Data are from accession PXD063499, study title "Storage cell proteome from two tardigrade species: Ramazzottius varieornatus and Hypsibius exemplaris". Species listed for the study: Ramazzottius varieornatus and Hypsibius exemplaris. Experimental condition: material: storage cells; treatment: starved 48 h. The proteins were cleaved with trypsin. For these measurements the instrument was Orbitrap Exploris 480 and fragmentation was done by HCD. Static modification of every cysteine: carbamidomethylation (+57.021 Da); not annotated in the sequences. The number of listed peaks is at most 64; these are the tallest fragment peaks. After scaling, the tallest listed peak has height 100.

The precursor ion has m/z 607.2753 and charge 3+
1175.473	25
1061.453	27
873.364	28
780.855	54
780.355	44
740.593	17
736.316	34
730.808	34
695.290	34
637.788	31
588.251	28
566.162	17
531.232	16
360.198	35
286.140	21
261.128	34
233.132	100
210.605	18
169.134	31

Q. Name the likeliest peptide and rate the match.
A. M[Oxidation]IVADVNSTHEDSTER
Match confidence: confident, 99%

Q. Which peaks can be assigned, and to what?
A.
736.32  y6
873.36  y7
1061.45  y9
531.23  y9++
588.25  y10++
637.79  y11++
695.29  y12++
730.81  y13++
780.36  y14++
261.13  b2
360.20  b3
233.13  a2
286.14  internal VAD
780.86  y14++ isotope

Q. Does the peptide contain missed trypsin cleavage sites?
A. It has none.

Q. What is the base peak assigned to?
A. That's a2 at m/z 233.132, in other words the first 2 residues (MI), charge 1+, minus CO.

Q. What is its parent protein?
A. RRM domain-containing protein (RvY_12585-1, A0A1D1VK24, Ramazzottius varieornatus), residues 77 to 92.

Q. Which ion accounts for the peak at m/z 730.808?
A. That peak, m/z 730.808, is y13++: the last 13 residues (ADVNSTHEDSTER), charge 2+.